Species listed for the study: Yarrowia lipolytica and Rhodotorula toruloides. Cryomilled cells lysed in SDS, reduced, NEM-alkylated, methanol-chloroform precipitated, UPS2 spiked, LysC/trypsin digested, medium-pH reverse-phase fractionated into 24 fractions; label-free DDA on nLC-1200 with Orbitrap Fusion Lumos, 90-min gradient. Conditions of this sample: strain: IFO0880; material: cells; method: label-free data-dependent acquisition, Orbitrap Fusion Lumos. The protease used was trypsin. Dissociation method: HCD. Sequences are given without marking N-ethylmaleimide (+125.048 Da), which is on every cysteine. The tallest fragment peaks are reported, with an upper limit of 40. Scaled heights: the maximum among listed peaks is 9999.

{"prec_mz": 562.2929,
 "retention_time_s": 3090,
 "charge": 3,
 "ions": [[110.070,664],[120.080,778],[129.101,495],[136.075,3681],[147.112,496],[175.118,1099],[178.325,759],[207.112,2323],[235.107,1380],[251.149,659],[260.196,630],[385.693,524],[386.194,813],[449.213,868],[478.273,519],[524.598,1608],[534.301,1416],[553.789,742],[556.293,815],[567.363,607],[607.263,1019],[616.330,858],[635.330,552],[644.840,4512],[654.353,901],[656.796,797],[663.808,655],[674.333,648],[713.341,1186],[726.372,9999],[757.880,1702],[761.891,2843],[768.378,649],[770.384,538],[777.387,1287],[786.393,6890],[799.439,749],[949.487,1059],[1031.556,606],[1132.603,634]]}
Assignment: LGGTSHTTDFTHAVIK - firm, 99%
Theoretical neutral mass: 1683.8580 Da
Backbone bonds with an ion: 9 of 15
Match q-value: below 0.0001
Observed mass: 1683.857 Da
Cleavage: one end was not made by the enzyme
Explained peaks:
786.393,y15++
757.880,y14++
524.598,y15+++
777.387,y15-H2O++
713.341,b14++
556.293,parent-H2O+++
120.080,immonium F
110.070,immonium H
663.808,b13++
1132.603,y10
260.196,y2
567.363,y5
1031.556,y9
635.330,y11++
147.112,y1
129.101,y1-H2O